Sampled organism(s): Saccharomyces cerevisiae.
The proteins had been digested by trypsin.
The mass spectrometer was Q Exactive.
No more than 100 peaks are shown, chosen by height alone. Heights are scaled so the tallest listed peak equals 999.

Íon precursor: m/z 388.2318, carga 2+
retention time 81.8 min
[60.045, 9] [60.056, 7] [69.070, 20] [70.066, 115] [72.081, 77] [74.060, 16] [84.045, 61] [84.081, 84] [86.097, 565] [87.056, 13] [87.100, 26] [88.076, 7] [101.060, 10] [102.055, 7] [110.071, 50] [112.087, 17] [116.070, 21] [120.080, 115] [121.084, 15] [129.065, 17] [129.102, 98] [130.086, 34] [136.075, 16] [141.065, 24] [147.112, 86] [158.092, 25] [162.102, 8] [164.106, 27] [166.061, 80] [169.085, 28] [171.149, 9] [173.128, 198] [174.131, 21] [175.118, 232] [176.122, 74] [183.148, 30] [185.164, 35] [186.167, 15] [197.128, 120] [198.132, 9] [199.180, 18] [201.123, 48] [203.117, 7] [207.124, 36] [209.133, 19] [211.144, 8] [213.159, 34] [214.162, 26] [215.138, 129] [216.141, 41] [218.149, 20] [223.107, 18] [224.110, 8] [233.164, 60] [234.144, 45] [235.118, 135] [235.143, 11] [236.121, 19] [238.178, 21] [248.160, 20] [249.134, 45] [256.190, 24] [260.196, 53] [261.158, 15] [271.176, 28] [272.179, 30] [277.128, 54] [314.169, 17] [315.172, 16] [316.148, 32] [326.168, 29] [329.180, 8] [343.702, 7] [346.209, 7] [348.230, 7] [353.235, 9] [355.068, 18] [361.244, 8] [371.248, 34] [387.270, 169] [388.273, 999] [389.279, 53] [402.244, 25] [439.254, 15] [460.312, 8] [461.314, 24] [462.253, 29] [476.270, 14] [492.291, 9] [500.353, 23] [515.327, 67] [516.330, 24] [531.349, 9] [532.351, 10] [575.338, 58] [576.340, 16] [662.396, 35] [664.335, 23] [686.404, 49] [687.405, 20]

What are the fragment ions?
- a1, 60.045
- Imm-K-NH3, 84.081
- Imm-L/I, 86.097
- Imm-L/I isotope, 87.100
- y1-H2O, 129.102
- y1-NH3, 130.086
- y1, 147.112
- a2, 173.128
- a2 isotope, 174.131
- b2, 201.123
- y2, 260.196
- internal ISD, 316.148
- y4, 462.253
- y5, 575.338
- y5 isotope, 576.340

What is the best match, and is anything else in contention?
SLISDLK
Probability: 95%

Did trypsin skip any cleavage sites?
No, none.

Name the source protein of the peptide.
AP-1 complex subunit gamma-1 (APL4, Q12028), residues 757 to 763.